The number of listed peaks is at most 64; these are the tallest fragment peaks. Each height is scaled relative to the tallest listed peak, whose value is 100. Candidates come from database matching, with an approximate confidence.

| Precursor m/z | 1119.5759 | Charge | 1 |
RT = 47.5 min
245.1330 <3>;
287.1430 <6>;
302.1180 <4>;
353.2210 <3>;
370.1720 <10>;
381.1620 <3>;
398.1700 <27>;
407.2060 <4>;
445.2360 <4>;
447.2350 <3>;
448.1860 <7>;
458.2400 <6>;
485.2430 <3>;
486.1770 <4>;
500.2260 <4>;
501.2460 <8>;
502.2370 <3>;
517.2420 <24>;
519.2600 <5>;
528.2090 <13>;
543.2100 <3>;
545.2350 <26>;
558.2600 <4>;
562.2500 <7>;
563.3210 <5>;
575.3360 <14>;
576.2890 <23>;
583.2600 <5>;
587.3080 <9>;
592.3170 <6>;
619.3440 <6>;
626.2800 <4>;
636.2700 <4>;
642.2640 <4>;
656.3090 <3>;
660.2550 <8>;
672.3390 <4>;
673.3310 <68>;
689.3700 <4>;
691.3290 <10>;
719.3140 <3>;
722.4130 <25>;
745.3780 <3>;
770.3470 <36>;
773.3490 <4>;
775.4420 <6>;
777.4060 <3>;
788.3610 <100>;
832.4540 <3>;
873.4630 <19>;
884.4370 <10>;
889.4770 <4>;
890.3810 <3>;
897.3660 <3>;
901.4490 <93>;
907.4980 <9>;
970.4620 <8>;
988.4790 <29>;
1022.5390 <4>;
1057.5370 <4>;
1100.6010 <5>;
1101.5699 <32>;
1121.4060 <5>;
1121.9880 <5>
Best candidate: PDGQFKDISL
Match confidence: confident, 99%
Mods: none; Calculated mass: 1118.5608 Da; Mass error: +7.0 ppm; Backbone bonds with an ion: 8 of 9; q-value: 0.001; Source protein: Peroxiredoxin-1 (PRDX1, Q06830); Protein positions: 22-31; Order not shown by the fragments: G3-Q4
Identified fragments:
- y4, 447.2350
- y5, 575.3360
- y6, 722.4130
- y8, 907.4980
- y9, 1022.5390
- b4, 398.1700
- b5, 545.2350
- b6, 673.3310
- b7, 788.3610
- b8, 901.4490
- b9, 988.4790
- y7-H2O, 832.4540
- y8-H2O, 889.4770
- b5-NH3, 528.2090
- b6-NH3, 656.3090
- b7-H2O, 770.3470
- b8-NH3, 884.4370
- b9-H2O, 970.4620
- a4, 370.1720
- a5, 517.2420
- a8, 873.4630
- parent-H2O, 1101.5699
- int(DGQF), 448.1860
- int(QFKD), 519.2600

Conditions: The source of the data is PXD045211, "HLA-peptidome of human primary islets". Sample source (organism): Homo sapiens. Sample details: material: pancreatic islets; clinical group: non-diabetic donor; treatment: none (untreated); extract: HLA class I-bound peptides (W6/32 immunoprecipitation). Was there a digestion step? No, the peptides were measured without protease treatment. The experiment used timsTOF SCP as its mass spectrometer.